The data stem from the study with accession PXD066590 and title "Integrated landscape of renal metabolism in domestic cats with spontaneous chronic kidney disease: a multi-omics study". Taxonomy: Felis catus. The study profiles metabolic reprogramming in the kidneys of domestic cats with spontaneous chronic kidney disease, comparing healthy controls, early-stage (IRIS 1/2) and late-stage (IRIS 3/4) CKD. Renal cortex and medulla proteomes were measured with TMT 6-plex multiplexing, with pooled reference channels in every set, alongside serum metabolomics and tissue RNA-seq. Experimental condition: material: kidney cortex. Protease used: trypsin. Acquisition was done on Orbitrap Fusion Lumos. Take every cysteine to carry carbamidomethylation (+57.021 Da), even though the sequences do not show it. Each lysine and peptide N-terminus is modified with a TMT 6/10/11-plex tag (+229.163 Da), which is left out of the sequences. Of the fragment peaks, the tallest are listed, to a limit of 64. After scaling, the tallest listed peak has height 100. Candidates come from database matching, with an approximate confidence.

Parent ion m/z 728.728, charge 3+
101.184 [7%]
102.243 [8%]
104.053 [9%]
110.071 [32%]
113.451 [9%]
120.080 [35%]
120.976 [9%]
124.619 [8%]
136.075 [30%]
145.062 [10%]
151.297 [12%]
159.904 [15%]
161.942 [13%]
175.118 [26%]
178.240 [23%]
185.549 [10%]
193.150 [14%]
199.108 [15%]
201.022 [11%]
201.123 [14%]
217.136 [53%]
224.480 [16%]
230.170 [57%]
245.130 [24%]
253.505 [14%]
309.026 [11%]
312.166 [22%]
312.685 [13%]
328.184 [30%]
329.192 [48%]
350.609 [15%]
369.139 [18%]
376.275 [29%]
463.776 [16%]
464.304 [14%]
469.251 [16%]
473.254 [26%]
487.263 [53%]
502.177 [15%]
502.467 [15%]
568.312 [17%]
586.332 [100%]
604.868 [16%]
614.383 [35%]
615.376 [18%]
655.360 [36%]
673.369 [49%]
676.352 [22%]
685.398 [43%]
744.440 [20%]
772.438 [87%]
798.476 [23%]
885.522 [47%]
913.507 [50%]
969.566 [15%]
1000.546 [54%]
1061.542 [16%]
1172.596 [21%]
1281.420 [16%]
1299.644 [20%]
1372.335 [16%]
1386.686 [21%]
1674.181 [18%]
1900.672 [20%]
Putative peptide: DQLSVLDN[+0.9840]GVDIVVGTPGR, highly likely
PTMs: deamidation on N8
Calculated monoisotopic mass: 2183.1637 Da
Cleavages seen: 13 of 18
Protein's organism: Felis catus
Neutral mass: 2183.162 Da
Residues the ladder does not order: D1-Q2, N8-G9, G15-T16, P17-G18
Peak labels: 175.118 -> y1, 329.192 -> y3, 487.263 -> y5, 685.398 -> y7, 798.476 -> y8, 913.507 -> y9, 1299.644 -> y13, 473.254 -> b2, 586.332 -> b3, 673.369 -> b4, 772.438 -> b5, 885.522 -> b6, 1000.546 -> b7, 1172.596 -> b9, 1386.686 -> b11, 312.166 -> y3-NH3, 469.251 -> y5-H2O, 568.312 -> y6-H2O, 655.360 -> b4-H2O, 744.440 -> a5, 199.108 -> int TP, 201.123 -> int LS, 328.184 -> int VLD, 230.170 -> tag ion